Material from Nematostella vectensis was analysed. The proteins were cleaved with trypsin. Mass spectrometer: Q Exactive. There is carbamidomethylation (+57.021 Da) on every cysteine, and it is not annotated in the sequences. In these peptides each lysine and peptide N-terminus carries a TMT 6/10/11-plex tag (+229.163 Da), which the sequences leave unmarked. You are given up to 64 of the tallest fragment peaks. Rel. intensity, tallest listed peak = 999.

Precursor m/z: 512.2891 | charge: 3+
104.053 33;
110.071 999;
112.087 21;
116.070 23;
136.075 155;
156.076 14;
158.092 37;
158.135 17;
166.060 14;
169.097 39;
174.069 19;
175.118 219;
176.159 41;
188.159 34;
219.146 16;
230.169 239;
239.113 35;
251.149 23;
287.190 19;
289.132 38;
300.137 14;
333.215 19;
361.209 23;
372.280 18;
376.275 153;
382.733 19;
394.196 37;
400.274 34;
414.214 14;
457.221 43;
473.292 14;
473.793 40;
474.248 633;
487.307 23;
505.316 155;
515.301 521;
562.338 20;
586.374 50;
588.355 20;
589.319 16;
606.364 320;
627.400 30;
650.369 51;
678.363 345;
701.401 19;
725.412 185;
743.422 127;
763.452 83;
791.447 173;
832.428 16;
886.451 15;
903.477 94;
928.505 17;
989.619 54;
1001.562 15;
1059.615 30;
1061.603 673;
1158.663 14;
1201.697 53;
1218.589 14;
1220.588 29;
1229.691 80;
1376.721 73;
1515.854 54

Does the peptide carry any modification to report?
None to report.

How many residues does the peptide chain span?
Residues: 9.

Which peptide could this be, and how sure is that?
* MDLKDPAMR (prob. 99%)

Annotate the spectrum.
104.053 immonium M, 112.087 immonium R-17, 158.092 y1-17, 175.118 y1, 230.169 cleaved tag, 289.132 y2-17, 300.137 int PAM, 333.215 a1, 361.209 b1, 457.221 y4-17, 473.793 b4(2+), 474.248 y4, 586.374 int DLK, 589.319 b3, 701.401 int DLKD, 1059.615 y7, 1061.603 b5, 1158.663 b6, 1201.697 a7, 1229.691 b7

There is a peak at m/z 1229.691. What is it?
The ion at m/z 1229.691 is b7, corresponding to the first 7 residues (MDLKDPA), charge 1+.